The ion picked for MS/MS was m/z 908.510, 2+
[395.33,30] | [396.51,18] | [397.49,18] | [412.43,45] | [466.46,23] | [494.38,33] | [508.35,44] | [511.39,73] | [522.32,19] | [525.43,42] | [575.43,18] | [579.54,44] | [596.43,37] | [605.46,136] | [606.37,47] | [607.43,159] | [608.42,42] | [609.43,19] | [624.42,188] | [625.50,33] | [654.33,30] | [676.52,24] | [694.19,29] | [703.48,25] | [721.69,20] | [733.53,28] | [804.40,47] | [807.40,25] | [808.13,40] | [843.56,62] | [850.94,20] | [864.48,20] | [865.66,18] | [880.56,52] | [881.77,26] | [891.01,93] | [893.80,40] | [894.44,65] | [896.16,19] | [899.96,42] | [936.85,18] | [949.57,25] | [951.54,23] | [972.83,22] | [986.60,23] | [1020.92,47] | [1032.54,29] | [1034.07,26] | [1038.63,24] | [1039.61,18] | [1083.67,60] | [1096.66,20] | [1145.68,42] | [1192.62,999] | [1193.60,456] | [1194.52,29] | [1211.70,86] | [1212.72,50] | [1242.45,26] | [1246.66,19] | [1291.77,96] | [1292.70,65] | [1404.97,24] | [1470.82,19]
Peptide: LNIALVPGSAFGAPGYIR
Confidence: near certain
Mods: none | Bonds covered: 9 of 17
Labelled peaks:
| m/z | ion |
|---|---|
| 605.46 | y5 |
| 676.52 | y6 |
| 733.53 | y7 |
| 880.56 | y8 |
| 951.54 | y9 |
| 1038.63 | y10 |
| 1192.62 | y12 |
| 1291.77 | y13 |
| 1404.97 | y14 |
| 412.43 | b4 |
| 525.43 | b5 |
| 624.42 | b6 |
| 1083.67 | b11 |
| 1211.70 | b13 |
| 395.33 | b4-NH3 |
| 607.43 | b6-NH3 |
| 703.48 | b7-H2O |
| 596.43 | a6 |
| 608.42 | b6-NH3 13C |
| 625.50 | b6 13C |
| 1039.61 | y10 13C |
| 1193.60 | y12 13C |
| 1212.72 | b13 13C |
| 1292.70 | y13 13C |

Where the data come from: Species listed for the study: Bathymodiolus thermophilus and Bathymodiolus azoricus. Conditions of this sample: material: gill tissue. Proteins were proteolysed with trypsin. Low-resolution MS/MS; allow 0.5 m/z on fragment masses.